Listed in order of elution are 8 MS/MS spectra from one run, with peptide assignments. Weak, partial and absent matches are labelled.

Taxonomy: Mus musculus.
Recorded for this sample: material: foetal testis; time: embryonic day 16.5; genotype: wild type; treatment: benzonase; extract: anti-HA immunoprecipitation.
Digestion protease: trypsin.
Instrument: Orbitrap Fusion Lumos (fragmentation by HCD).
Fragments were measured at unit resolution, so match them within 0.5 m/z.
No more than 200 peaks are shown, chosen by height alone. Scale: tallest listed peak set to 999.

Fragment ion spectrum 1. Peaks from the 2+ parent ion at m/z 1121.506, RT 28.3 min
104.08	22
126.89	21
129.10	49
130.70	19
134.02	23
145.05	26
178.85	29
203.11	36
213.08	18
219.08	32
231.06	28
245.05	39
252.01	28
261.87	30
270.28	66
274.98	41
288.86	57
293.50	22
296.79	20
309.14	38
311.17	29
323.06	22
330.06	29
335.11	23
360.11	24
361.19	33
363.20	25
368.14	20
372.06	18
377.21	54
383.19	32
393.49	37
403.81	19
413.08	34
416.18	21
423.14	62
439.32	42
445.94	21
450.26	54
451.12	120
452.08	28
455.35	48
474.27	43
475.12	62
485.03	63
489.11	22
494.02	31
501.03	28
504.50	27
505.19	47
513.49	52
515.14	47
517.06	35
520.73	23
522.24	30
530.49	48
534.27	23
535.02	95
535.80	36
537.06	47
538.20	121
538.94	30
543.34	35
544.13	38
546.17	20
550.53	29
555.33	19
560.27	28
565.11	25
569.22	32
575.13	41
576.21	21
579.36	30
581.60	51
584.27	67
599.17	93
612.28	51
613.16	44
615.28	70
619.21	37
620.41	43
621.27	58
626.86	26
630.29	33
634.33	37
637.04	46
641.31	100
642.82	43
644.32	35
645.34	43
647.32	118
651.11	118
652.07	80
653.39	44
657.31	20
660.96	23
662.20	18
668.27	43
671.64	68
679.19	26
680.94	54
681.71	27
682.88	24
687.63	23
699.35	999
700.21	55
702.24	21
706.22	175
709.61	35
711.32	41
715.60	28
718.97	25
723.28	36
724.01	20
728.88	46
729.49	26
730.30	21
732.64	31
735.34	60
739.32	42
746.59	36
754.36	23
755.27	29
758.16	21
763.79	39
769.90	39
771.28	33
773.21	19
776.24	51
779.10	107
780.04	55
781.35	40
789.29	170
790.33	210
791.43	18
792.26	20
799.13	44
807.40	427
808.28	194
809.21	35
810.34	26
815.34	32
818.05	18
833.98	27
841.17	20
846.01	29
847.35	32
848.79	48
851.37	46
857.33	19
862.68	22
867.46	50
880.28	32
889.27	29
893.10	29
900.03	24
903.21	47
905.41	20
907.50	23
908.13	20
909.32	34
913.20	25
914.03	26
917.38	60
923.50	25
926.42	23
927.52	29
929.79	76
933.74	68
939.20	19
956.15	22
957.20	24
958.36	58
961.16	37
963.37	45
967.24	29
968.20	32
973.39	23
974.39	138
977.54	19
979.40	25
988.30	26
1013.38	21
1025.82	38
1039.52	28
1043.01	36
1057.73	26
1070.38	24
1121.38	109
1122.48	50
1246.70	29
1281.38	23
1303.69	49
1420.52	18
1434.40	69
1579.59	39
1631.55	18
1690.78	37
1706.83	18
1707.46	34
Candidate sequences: unknown

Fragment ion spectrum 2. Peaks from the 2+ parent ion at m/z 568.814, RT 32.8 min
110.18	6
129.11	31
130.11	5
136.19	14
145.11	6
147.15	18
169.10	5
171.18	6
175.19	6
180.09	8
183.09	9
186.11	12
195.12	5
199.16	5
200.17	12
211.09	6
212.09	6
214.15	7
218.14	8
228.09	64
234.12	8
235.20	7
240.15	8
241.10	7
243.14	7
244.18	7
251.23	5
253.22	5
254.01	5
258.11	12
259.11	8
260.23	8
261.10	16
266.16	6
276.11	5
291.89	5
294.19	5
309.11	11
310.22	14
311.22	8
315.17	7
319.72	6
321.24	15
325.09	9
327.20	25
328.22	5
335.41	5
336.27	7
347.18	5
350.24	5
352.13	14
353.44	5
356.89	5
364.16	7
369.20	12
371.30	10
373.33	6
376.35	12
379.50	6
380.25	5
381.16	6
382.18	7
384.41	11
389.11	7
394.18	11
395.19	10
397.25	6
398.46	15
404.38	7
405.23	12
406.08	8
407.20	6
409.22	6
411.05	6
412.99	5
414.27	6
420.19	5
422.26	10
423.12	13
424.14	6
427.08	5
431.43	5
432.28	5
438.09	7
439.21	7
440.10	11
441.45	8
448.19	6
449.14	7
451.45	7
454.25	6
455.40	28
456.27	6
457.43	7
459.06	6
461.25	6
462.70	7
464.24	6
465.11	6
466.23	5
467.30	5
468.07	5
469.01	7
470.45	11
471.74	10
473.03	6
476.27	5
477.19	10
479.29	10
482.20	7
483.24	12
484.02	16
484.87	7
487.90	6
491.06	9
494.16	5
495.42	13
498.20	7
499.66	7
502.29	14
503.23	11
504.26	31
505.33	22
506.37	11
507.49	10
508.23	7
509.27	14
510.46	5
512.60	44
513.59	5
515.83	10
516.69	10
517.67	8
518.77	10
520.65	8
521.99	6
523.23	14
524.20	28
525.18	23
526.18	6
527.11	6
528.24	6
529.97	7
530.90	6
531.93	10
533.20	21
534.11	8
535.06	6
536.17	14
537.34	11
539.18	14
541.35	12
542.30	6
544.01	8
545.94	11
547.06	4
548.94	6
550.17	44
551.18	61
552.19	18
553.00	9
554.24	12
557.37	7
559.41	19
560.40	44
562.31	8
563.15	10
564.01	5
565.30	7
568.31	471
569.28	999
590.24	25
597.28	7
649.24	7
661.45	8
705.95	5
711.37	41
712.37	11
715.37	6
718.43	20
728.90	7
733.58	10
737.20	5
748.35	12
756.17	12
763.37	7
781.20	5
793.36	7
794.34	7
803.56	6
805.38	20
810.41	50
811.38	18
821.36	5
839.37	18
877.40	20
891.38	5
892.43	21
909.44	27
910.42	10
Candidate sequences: {"INVVNNHQAK": "70%", "other": "30%"}
Annotation: 129.11 (y1-H2O), 147.15 (y1), 211.09 (b2-NH3), 218.14 (y2), 228.09 (b2), 327.20 (b3), 409.22 (b4-NH3), 455.40 (y8++), 483.24 (y4), 512.60 (y9++), 523.23 (b5-NH3), 597.28 (y5), 711.37 (y6), 712.37 (y6 13C), 810.41 (y7), 811.38 (y7 13C), 909.44 (y8), 910.42 (y8 13C)

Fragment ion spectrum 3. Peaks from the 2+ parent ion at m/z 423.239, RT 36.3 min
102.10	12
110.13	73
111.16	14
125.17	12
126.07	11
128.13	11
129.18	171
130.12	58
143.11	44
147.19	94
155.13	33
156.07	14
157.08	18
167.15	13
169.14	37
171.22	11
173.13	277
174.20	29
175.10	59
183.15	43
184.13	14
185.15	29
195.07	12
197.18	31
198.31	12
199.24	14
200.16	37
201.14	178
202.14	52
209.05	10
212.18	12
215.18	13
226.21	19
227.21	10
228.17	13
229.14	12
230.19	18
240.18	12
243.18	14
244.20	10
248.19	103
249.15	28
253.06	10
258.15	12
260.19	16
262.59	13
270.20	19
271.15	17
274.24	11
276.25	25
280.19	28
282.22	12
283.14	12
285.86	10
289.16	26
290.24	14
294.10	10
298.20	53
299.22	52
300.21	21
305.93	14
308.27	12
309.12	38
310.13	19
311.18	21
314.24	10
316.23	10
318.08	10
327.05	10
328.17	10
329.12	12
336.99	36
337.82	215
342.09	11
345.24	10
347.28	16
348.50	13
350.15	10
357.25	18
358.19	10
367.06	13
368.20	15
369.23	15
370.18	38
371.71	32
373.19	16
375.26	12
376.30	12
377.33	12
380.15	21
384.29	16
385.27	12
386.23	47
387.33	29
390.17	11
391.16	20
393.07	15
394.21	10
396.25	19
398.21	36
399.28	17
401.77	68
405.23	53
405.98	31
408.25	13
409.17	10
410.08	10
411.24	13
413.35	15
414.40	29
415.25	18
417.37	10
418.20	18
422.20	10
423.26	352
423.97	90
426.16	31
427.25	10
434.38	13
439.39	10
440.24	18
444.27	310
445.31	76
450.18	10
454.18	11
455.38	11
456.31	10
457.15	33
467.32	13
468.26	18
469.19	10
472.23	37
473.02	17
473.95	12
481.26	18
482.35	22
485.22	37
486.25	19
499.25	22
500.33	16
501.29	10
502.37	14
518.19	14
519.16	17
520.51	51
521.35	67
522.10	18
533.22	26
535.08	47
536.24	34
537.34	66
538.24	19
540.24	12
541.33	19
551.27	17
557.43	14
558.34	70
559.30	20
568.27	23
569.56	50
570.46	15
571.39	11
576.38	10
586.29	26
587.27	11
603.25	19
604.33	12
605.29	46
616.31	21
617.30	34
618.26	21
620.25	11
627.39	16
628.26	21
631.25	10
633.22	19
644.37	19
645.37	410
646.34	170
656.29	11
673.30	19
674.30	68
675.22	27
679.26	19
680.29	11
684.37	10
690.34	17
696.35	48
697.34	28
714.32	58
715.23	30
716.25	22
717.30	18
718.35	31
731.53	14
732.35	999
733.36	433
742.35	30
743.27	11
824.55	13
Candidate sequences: {"ISSNPVTK": "98%"}
Formula: C36H64N10O13; Theoretical neutral mass: 844.4654 Da; Intensity explained: 43%
Annotation: 129.18 (y1-H2O), 147.19 (y1), 173.13 (a2), 183.15 (b2-H2O), 201.14 (b2), 248.19 (y2), 444.27 (y4), 445.31 (y4 13C), 499.25 (b5), 558.34 (y5), 559.30 (y5 13C), 645.37 (y6), 646.34 (y6 13C), 732.35 (y7), 733.36 (y7 13C)

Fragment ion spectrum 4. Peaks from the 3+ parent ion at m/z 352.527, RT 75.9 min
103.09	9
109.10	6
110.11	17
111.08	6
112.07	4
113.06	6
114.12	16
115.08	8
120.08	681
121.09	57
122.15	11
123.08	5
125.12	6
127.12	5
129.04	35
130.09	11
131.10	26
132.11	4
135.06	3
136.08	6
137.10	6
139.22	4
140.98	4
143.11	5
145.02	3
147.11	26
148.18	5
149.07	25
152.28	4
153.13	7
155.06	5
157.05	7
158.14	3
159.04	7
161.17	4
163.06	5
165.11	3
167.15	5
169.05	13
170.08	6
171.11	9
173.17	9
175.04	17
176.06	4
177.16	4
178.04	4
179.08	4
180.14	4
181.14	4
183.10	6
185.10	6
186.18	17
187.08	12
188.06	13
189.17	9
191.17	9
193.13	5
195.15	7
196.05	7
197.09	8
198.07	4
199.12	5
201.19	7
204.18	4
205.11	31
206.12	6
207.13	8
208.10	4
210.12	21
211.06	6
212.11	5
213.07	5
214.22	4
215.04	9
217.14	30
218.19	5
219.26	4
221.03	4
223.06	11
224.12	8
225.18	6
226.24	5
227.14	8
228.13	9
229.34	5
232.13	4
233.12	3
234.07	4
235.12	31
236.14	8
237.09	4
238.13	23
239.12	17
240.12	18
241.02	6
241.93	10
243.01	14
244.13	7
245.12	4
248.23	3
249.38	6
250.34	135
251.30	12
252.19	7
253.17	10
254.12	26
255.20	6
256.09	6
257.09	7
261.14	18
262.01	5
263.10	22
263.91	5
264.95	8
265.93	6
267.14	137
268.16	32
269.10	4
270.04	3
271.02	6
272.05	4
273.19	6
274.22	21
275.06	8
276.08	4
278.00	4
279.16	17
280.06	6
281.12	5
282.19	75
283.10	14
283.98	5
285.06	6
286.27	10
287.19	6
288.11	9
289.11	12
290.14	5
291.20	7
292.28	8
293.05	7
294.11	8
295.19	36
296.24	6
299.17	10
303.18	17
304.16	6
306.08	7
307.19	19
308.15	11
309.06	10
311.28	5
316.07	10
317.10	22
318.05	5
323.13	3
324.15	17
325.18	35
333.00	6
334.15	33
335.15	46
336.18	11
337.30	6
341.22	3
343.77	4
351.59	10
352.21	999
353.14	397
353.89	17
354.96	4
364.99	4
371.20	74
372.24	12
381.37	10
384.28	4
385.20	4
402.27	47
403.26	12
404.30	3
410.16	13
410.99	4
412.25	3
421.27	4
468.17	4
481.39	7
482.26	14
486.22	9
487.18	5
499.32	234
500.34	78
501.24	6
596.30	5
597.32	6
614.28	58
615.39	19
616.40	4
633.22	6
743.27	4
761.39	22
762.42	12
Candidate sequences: {"FFFDPVRK": "85%", "other": "15%"}
Formula: C53H74N12O11; Theoretical neutral mass: 1054.5600 Da; Intensity explained: 32%
Annotation: 120.08 (immonium F), 147.11 (y1), 250.34 (y4++), 267.14 (a2), 279.16 (b4++), 295.19 (b2), 303.18 (y2), 402.27 (y3), 403.26 (y3 13C), 499.32 (y4), 500.34 (y4 13C), 614.28 (y5), 615.39 (y5 13C), 761.39 (y6), 762.42 (y6 13C)

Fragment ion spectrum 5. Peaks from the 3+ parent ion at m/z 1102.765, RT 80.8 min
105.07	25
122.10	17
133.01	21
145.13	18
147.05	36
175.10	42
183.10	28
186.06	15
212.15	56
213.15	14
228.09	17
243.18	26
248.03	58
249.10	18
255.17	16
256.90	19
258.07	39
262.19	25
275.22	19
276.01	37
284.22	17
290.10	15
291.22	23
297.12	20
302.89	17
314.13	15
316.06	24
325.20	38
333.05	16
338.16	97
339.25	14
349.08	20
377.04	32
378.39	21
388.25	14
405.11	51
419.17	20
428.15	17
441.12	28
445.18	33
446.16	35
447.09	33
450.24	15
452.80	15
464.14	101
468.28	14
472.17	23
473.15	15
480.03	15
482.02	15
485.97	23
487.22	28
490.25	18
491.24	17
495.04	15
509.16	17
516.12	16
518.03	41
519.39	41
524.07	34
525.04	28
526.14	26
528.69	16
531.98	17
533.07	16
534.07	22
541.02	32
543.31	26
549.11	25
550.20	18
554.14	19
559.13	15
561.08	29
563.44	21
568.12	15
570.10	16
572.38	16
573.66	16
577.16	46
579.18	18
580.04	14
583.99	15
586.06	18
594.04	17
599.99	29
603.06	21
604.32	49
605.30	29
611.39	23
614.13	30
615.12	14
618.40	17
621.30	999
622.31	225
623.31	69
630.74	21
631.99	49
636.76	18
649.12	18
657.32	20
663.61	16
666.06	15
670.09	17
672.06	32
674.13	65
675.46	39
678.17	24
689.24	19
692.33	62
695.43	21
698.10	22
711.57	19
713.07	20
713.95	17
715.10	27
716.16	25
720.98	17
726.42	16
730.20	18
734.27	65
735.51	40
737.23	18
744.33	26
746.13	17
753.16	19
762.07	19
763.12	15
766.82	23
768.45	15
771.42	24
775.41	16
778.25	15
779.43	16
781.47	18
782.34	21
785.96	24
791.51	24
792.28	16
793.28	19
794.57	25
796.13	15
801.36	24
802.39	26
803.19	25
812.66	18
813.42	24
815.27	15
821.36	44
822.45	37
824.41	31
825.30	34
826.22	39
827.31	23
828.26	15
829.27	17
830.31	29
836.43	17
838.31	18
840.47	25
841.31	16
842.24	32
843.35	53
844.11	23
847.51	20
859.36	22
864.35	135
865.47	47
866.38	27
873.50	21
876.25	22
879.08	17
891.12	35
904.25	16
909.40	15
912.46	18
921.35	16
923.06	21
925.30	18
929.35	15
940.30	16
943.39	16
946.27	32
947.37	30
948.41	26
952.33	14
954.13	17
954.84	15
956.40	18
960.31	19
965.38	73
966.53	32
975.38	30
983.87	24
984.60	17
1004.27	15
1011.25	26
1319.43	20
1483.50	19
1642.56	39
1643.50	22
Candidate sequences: no confident match

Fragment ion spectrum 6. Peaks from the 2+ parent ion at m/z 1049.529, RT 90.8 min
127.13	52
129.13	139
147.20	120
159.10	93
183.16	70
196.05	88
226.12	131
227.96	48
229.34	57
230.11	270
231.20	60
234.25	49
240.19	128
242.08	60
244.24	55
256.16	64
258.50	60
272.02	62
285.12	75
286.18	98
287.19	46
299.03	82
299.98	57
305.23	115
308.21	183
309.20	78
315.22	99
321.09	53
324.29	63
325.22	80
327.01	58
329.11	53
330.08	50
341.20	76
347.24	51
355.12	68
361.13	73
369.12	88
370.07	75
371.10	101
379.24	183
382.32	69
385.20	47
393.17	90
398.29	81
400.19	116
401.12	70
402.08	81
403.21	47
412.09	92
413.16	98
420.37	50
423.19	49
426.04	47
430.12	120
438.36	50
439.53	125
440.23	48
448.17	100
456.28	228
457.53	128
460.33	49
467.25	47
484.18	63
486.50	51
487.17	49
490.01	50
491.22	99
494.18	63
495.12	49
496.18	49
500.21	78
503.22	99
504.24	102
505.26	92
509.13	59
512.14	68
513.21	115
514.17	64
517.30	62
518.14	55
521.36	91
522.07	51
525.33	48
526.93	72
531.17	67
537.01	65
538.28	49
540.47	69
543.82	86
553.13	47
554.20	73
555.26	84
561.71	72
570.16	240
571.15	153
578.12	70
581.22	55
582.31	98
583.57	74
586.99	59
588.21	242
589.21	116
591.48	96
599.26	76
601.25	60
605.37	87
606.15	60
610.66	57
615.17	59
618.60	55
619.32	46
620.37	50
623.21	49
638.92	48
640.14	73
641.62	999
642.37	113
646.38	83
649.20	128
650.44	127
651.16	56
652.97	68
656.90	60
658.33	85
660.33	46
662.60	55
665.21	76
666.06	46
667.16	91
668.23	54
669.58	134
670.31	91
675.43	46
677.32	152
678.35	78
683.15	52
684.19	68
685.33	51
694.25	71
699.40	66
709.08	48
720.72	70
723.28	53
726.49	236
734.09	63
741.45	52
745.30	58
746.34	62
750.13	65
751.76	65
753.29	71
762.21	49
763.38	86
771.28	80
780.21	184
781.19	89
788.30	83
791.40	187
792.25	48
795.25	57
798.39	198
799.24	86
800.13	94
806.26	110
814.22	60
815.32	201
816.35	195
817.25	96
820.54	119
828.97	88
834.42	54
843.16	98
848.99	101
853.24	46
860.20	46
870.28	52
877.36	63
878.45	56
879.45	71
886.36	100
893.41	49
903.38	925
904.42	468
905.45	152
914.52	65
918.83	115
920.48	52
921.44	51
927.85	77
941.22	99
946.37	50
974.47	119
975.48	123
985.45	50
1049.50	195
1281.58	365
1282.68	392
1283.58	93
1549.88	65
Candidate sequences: no peptide assigned

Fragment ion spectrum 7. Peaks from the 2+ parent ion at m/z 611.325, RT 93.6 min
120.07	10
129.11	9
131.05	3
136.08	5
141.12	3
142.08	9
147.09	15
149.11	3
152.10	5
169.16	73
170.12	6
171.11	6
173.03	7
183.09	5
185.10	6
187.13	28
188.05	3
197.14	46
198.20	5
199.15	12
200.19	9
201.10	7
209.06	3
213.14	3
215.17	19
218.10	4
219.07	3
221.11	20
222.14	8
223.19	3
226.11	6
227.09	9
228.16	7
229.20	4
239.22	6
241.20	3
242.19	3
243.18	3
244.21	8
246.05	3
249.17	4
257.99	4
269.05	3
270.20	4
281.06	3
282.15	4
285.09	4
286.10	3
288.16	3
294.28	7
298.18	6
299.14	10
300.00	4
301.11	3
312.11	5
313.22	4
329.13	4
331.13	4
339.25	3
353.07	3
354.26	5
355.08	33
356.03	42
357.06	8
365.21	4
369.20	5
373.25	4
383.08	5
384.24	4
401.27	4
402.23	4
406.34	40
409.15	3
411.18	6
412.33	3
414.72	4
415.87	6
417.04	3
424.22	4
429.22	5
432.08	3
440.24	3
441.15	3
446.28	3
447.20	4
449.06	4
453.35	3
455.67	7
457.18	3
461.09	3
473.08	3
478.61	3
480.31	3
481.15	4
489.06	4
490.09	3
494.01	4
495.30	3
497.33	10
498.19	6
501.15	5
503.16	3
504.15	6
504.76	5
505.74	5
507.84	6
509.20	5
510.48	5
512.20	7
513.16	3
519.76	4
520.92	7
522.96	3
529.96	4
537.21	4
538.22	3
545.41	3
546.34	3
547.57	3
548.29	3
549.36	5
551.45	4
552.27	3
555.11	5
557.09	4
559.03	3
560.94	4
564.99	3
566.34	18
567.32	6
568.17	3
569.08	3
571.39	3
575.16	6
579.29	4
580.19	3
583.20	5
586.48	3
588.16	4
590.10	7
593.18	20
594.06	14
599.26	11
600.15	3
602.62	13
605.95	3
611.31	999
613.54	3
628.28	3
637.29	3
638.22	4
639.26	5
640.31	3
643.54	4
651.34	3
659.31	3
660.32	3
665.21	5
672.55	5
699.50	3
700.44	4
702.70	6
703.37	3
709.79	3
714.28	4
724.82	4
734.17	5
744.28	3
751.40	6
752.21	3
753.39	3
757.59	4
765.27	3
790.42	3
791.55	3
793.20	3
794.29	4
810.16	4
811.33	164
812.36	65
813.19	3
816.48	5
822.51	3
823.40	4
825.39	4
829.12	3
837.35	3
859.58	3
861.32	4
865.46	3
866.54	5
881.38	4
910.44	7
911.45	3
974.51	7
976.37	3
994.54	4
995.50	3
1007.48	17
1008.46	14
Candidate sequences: {"LTPVPDSFFAK": "90%"}
Formula: C59H88N12O16; Theoretical neutral mass: 1220.6441 Da; Intensity explained: 19%
Annotation: 120.07 (immonium F), 147.09 (y1), 187.13 (a2), 197.14 (b2-H2O), 215.17 (b2), 218.10 (y2), 312.11 (b3), 365.21 (y3), 406.34 (y7++), 411.18 (b4), 512.20 (y4), 513.16 (y4 13C), 599.26 (y5), 600.15 (y5 13C), 714.28 (y6), 811.33 (y7), 812.36 (y7 13C), 910.44 (y8), 911.45 (y8 13C), 1007.48 (y9), 1008.46 (y9 13C)

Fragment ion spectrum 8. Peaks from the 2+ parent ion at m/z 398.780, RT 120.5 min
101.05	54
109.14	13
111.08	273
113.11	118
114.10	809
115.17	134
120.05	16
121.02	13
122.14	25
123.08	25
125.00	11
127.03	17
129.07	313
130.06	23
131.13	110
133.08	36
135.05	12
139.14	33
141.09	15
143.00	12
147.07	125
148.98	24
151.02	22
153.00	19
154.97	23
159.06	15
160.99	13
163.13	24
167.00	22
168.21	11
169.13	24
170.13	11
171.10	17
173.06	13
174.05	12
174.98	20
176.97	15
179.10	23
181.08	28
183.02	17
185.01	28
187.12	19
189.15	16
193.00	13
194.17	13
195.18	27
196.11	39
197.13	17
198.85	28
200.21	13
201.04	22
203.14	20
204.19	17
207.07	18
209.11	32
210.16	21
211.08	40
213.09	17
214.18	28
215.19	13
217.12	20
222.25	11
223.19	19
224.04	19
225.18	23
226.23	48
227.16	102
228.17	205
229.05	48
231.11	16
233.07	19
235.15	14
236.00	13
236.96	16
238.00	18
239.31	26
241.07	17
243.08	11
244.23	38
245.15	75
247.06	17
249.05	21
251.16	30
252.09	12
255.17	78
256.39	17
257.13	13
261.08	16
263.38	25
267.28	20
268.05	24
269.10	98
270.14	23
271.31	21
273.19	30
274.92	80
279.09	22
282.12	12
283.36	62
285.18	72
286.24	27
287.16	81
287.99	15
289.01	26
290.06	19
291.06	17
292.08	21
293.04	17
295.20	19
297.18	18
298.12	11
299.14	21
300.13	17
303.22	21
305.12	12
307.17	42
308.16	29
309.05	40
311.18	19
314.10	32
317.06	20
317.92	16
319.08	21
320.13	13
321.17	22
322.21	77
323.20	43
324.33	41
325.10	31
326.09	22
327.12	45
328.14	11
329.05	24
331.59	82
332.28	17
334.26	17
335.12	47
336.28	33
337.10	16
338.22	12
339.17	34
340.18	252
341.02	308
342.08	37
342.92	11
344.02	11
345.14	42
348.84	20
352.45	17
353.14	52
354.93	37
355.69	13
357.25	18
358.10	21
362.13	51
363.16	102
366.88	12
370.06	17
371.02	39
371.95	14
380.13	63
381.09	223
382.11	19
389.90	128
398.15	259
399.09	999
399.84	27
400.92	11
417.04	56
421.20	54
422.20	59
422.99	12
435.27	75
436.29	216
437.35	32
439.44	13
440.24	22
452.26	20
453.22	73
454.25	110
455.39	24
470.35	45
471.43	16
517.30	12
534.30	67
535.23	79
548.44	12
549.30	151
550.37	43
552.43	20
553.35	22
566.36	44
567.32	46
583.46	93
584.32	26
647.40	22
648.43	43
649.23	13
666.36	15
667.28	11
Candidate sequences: unassigned